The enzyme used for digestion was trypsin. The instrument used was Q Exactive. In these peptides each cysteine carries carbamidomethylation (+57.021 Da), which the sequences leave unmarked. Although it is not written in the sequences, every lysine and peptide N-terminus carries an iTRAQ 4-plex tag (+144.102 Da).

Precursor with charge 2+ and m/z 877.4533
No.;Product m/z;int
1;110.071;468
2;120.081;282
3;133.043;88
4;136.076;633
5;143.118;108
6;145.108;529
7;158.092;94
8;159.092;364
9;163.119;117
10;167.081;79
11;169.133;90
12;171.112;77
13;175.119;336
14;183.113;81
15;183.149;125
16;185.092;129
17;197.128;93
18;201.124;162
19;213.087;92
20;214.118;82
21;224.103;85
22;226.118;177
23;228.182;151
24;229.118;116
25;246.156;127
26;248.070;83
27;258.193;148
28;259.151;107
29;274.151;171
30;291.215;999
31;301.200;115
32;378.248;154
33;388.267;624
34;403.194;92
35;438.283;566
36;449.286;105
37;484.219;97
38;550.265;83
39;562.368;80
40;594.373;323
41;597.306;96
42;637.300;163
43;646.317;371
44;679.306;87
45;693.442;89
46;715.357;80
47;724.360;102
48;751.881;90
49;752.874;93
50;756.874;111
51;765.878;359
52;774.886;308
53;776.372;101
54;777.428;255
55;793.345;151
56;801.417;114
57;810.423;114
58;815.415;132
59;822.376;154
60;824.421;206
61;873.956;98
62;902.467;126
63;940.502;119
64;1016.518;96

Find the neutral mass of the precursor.
Result 1752.892 Da; calc: (m/z − 1.00728) × 2.

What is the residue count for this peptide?
It has 12 residues.

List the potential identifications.
EEFENVWNLASK
Confidence: 99%

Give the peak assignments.
ion	m/z
y1 +K	291.215
y2 +S	378.248
y3 +A	449.286
y4 +L	562.368
b1 +E	274.151
b2 +E	403.194
b3 +F	550.265
b4 +E	679.306
b5 +N	793.345
a1	246.156
immonium F	120.081
immonium W	159.092
tag ion	145.108